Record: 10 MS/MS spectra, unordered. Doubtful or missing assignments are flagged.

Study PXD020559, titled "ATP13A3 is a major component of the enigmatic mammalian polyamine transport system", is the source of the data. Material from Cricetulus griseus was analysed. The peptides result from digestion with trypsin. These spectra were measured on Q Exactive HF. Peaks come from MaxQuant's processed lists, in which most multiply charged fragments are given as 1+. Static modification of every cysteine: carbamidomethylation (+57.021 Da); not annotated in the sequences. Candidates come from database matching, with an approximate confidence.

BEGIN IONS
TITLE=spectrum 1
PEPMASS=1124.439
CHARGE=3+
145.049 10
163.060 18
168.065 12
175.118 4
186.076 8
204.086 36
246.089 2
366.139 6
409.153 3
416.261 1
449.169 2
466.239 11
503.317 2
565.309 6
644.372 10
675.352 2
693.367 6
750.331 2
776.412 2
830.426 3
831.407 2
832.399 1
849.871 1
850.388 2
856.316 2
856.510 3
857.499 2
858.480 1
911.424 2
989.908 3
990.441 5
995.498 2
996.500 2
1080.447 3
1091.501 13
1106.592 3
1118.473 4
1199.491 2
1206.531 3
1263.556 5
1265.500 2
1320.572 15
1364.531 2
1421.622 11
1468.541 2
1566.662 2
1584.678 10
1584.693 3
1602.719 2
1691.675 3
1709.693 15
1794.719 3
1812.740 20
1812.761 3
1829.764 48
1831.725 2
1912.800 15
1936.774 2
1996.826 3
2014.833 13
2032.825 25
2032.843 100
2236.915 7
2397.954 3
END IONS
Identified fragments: ox HexNAc-2H2O at 168.065, y1 at 175.118, ox HexNAc-H2O at 186.076, ox HexNAc at 204.086, b2 at 246.089, ox HexHexNAc at 366.139, b3 at 409.153, y3 at 466.239, y4 at 565.309, y5 at 693.367, y6 at 830.426, y14^2 at 849.871, y8 at 1091.501, Y2^2 at 1118.473, Y3^2 at 1199.491, y9 at 1206.531, y10 at 1263.556, y11 at 1320.572, b12 at 1364.531, y12 at 1421.622, y13-H2O at 1566.662, y13 at 1584.693, Y0 at 1829.764, Y1 at 2032.843, Y3 at 2397.954
Peptide: MN[Glycan:HexNAc2Hex7]YTGGDTCHQVYQR as its M+1 isotope
Estimated confidence: 90%
Not ruled out: none
Measured neutral mass: 3370.295 Da (M+1 peak)

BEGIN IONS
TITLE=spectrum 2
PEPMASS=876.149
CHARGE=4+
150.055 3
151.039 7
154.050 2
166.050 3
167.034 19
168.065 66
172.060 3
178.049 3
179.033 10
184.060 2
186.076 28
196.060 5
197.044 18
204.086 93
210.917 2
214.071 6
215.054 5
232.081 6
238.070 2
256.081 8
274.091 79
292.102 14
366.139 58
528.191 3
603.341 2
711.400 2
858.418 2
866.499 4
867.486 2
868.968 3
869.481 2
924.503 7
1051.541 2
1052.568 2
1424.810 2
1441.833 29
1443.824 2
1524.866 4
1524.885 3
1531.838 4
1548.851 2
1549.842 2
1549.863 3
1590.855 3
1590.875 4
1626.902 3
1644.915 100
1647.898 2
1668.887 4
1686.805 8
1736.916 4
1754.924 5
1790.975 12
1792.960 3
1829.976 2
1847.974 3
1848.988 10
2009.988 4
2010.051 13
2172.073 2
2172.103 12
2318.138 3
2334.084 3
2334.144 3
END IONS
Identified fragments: no assignments
Peptide: unidentified
Measured neutral mass: 3500.567 Da

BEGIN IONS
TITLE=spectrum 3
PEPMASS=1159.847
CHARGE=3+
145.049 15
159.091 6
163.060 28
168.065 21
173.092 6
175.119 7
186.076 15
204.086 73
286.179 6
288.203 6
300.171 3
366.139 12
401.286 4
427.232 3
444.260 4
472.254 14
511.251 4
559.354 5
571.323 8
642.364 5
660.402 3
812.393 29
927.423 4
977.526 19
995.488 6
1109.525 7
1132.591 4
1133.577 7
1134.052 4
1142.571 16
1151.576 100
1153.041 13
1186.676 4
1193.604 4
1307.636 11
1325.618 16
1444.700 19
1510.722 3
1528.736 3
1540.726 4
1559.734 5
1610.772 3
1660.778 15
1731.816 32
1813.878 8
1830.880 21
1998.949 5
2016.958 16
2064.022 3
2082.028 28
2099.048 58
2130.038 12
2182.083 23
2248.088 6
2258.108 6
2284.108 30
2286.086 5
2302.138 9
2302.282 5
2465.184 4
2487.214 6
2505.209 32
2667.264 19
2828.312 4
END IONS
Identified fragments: immonium W at 159.091, ox HexNAc-2H2O at 168.065, b2 at 173.092, y1 at 175.119, ox HexNAc-H2O at 186.076, ox HexNAc at 204.086, b3 at 286.179, y2 at 288.203, int LW at 300.171, ox HexHexNAc at 366.139, y3 at 401.286, a4 at 444.260, b4 at 472.254, y5 at 559.354, b5 at 571.323, b6 at 642.364, y6 at 660.402, b9 at 995.488, b10 at 1109.525, Y1^2 at 1151.576, b12 at 1325.618, y14-H2O at 1510.722, y14 at 1528.736, y15-NH3 at 1610.772, y16 at 1813.878, Y0 at 2099.048, Y1 at 2302.138, Y2 at 2505.209, Y3 at 2667.264
Peptide: TALWVATDHNTDN[Glycan:HexNAc2Hex6]TSAILR
Estimated confidence: 90%
Not ruled out: none
Measured neutral mass: 3476.519 Da

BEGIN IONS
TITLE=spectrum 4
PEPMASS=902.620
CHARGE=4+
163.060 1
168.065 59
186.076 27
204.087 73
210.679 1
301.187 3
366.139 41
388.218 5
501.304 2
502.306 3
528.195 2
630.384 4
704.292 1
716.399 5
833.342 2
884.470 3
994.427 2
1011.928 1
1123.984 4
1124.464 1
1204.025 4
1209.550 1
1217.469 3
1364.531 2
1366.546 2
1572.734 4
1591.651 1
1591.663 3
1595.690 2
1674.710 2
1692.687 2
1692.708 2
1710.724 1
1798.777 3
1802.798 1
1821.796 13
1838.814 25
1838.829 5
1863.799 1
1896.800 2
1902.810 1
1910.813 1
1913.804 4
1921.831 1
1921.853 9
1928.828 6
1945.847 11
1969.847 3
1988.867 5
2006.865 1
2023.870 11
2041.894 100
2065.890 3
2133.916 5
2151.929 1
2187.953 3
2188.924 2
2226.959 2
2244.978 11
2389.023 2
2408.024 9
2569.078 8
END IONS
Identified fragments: ox HexNAc-2H2O at 168.065, ox HexNAc-H2O at 186.076, ox HexNAc at 204.087, ox HexHexNAc at 366.139, ox Hex2HexNAc at 528.195, b6 at 704.292, b7 at 833.342, Y3^2 at 1204.025, b10 at 1217.469, b11 at 1364.531, b13 at 1591.663, y13 at 1595.690, b14-H2O at 1674.710, b14 at 1692.708, y14 at 1710.724, Y0 at 1838.814, Y1 at 2041.894, Y1+Fuc at 2187.953, Y2 at 2244.978, Y4 at 2569.078
Peptide: KDTCAQECSHFN[Glycan:HexNAc4Hex5Fuc1]LTK
Estimated confidence: 90%
Not ruled out: none
Protein match: Integrin beta (Itgb1, G3HZ55); Measured neutral mass: 3606.451 Da

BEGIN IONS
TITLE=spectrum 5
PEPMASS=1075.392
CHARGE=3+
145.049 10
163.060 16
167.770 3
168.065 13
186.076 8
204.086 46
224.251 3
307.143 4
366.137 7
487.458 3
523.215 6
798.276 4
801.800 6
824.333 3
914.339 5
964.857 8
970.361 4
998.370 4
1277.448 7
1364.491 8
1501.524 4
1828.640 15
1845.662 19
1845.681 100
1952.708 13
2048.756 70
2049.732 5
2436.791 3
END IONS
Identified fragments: ox HexNAc-2H2O at 168.065, ox HexNAc-H2O at 186.076, ox HexNAc at 204.086, y2 at 307.143, ox HexHexNAc at 366.137, y4 at 523.215, y6 at 798.276, y13^2 at 801.800, y8 at 970.361, y10 at 1277.448, y11 at 1364.491, y12 at 1501.524, Y0 at 1845.681, Y1 at 2048.756
Peptide: N[Glycan:HexNAc2Hex6]ETHSFCTACDESCK
Estimated confidence: 90%
Not ruled out: none
Measured neutral mass: 3223.154 Da

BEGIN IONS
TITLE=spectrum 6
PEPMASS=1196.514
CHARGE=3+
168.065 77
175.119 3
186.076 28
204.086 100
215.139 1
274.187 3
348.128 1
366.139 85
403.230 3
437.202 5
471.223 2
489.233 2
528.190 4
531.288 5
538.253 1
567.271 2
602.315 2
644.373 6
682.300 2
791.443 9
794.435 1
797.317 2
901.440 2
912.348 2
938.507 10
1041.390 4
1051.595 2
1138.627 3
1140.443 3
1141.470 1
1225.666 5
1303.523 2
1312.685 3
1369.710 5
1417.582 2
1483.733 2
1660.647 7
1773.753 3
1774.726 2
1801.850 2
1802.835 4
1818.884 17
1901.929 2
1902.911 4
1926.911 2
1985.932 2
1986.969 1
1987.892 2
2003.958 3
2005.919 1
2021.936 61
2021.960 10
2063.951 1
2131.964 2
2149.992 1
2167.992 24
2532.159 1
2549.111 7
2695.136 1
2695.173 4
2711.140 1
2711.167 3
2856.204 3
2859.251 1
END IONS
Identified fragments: ox HexNAc-2H2O at 168.065, y1 at 175.119, ox HexNAc-H2O at 186.076, ox HexNAc at 204.086, y2 at 274.187, ox HexHexNAc at 366.139, y3 at 403.230, ox Hex2HexNAc at 528.190, y4 at 531.288, y5 at 644.373, y6 at 791.443, y7 at 938.507, y8 at 1051.595, y9 at 1138.627, y10 at 1225.666, y11 at 1312.685, y12 at 1369.710, Y0 at 1818.884, Y1 at 2021.960
Peptide: FGMN[Glycan:HexNAc4Hex5Fuc1]GSSSLFFLQEVR
Estimated confidence: 90%
Not ruled out: none
Measured neutral mass: 3586.520 Da

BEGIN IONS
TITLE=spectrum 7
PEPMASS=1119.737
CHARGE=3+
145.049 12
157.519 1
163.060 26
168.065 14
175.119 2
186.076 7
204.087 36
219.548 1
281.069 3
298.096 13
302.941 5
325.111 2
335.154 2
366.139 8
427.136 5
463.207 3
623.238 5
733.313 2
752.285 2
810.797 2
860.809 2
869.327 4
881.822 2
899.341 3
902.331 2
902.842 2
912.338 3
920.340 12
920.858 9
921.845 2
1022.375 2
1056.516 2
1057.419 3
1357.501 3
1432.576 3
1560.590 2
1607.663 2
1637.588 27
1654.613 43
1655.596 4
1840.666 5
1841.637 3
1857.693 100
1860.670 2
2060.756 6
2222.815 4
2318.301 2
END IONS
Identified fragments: ox HexNAc-2H2O at 168.065, y1 at 175.119, ox HexNAc-H2O at 186.076, ox HexNAc at 204.087, b2 at 298.096, y2 at 335.154, ox HexHexNAc at 366.139, b3 at 427.136, y4 at 463.207, y5 at 623.238, y6 at 752.285, y7 at 899.341, y9 at 1057.419, y12 at 1357.501, Y0 at 1654.613, Y1 at 1857.693, Y2 at 2060.756, Y3 at 2222.815
Peptide: CHEGN[Glycan:HexNAc2Hex8]GTFECGACR
Estimated confidence: 90%
Not ruled out: none
Protein match: Integrin beta (Itgb1, G3HZ55); Measured neutral mass: 3356.189 Da

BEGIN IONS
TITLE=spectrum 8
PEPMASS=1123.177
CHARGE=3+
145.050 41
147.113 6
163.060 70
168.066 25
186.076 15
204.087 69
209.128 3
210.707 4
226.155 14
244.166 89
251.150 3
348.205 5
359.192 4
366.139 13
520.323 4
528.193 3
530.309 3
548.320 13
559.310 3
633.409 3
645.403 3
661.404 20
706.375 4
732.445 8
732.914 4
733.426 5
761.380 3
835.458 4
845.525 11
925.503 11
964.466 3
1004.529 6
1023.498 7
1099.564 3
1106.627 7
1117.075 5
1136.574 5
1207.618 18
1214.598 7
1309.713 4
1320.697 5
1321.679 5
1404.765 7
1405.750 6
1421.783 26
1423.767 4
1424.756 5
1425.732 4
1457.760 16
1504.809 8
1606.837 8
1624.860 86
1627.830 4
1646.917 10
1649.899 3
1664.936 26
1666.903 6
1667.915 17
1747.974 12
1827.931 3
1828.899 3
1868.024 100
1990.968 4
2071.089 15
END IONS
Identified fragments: y1 at 147.113, ox HexNAc-2H2O at 168.066, ox HexNAc-H2O at 186.076, ox HexNAc at 204.087, y2-H2O at 226.155, y2 at 244.166, int IH at 251.150, int PIH at 348.205, y3 at 359.192, ox HexHexNAc at 366.139, a5 at 520.323, ox Hex2HexNAc at 528.193, b5-H2O at 530.309, b5 at 548.320, y5 at 559.310, a6 at 633.409, b6 at 661.404, y6 at 706.375, b7 at 732.445, y13^2 at 732.914, b8 at 845.525, b10 at 1106.627, Y3^2 at 1117.075, b13-NH3 at 1404.765, b13 at 1421.783, Y0 at 1664.936, Y1 at 1868.024, Y2 at 2071.089
Peptide: LSPIHIALN[Glycan:HexNAc2Hex8]FSLDPK
Estimated confidence: 90%
Not ruled out: none
Measured neutral mass: 3366.509 Da

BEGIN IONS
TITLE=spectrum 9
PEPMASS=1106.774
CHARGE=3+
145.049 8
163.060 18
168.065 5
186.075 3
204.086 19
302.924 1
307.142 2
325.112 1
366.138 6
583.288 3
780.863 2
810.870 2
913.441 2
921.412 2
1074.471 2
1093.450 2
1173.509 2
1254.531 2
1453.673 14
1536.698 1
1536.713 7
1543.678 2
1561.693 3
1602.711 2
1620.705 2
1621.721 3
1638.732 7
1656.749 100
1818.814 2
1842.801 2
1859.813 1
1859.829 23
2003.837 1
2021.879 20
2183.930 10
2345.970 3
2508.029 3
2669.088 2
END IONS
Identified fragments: no assignments
Peptide: no peptide assigned
Measured neutral mass: 3317.300 Da

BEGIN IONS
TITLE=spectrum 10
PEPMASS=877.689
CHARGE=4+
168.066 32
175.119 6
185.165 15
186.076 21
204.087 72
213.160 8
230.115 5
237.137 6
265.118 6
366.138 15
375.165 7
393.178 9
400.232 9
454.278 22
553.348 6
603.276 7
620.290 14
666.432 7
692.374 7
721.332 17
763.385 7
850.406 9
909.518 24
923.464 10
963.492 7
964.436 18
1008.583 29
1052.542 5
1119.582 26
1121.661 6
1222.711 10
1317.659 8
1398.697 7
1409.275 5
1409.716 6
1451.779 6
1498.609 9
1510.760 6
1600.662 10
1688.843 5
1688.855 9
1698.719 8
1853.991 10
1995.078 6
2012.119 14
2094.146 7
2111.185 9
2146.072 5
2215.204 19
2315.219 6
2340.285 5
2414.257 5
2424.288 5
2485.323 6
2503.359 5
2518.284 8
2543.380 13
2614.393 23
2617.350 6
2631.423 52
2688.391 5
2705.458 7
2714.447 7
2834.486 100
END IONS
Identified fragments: ox HexNAc-2H2O at 168.066, int IV-CO at 185.165, ox HexNAc-H2O at 186.076, ox HexNAc at 204.087, int IV at 213.160, int TQ at 230.115, int VH at 237.137, int YT at 265.118, ox HexHexNAc at 366.138, b4-H2O at 375.165, b4 at 393.178, y4 at 454.278, y5 at 553.348, b6-NH3 at 603.276, y6 at 666.432, b8-H2O at 850.406, y8 at 909.518, b9-H2O at 963.492, y9 at 1008.583, b10 at 1052.542, y10 at 1121.661, y11 at 1222.711, b13 at 1409.716, y13 at 1451.779, b14 at 1510.760, y18-NH3 at 1995.078, y18 at 2012.119, y19-NH3 at 2094.146, y19 at 2111.185, b21 at 2315.219, y21 at 2340.285, b22 at 2414.257, b23 at 2485.323, y22 at 2503.359, Y0 at 2631.423, Y1 at 2834.486
Peptide: GAYTQVTFLAKNDTIVNELVHVAK carrying about 876 Da of N-glycan of unsettled composition
Estimated confidence: 90%
Not ruled out: none
Measured neutral mass: 3506.727 Da